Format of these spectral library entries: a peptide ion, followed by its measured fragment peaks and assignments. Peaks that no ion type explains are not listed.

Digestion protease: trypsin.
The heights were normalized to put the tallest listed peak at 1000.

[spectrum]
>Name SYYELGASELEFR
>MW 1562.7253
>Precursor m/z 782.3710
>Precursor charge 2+
| Product m/z | RA | Ion |
| ----- | ----- | ----- |
| 120.0822 | 13 | immonium F |
| 136.0756 | 467 | immonium Y |
| 223.1080 | 370 | a2 |
| 243.1347 | 27 | int(EL) |
| 251.1030 | 235 | b2 |
| 265.1188 | 96 | int(YE-CO) |
| 293.1130 | 257 | int(YE) |
| 322.1877 | 120 | y2 |
| 406.1996 | 34 | int(YEL) |
| 451.2295 | 38 | y3 |
| 515.2100 | 31 | a4 |
| 525.2000 | 25 | b4-H2O |
| 543.2094 | 78 | b4 |
| 564.3162 | 75 | y4 |
| 693.3564 | 65 | y5 |
| 780.3876 | 208 | y6 |
| 851.4252 | 183 | y7 |
| 908.4476 | 1000 | y8 |
| 1021.5320 | 496 | y9 |
Posterior probability: 0.99